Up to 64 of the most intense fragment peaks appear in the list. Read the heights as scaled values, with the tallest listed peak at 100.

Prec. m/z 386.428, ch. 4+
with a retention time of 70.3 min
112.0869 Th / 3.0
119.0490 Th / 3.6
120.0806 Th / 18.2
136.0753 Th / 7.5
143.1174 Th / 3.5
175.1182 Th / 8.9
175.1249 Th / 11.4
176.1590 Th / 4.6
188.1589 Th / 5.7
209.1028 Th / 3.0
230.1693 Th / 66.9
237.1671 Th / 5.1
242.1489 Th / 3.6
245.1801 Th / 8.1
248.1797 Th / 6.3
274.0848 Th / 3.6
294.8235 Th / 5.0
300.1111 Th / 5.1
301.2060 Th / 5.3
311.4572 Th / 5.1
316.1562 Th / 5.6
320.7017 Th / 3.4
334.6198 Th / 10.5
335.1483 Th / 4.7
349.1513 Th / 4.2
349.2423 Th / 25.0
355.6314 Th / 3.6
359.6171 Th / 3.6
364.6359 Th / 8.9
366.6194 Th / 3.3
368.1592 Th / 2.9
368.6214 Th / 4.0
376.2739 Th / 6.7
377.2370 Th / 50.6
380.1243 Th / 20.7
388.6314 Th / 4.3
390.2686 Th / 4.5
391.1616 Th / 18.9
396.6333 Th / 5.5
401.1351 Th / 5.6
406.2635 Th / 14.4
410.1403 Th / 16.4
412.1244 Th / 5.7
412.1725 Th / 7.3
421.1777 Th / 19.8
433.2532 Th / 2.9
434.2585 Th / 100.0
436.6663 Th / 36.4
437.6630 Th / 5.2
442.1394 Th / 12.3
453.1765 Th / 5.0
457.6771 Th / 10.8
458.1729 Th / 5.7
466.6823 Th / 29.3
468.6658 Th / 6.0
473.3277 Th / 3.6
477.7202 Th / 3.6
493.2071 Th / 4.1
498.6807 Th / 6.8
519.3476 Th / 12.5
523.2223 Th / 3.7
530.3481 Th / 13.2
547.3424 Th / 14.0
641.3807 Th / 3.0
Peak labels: 175.12 -> y1; 335.15 -> y2; 368.62 -> y5^2; 442.14 -> y6^2; 498.68 -> y7^2; 377.24 -> b1; 434.26 -> b2; 547.34 -> b3; 359.62 -> y5-18^2; 410.14 -> y6-64^2; 466.68 -> y7-64^2; 349.24 -> a1; 406.26 -> a2; 519.35 -> a3; 112.09 -> immonium R-17; 120.08 -> immonium F; 136.08 -> immonium Y; 230.17 -> tag ion
Potential peptides:
#1 [TMT6plex]-FGLIM[Oxidation]EAYC[Carbamidomethyl]R and a calcium ion in place of two protons (+37.947 Da), position not fixed by the fragments [strong, 90%]
Precursor neutral mass: 1541.683 Da

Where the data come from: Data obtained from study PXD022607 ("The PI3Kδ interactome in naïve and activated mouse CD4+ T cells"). Origin (species): Mus musculus. Sample details: material: CD4+ T cell blasts; extract: streptavidin affinity purification; mixed: p110δ-AviTag vs control pull-down, unstimulated vs TCR-stimulated. The digest was prepared with trypsin. Note that the data were acquired on Q Exactive Plus with HCD fragmentation.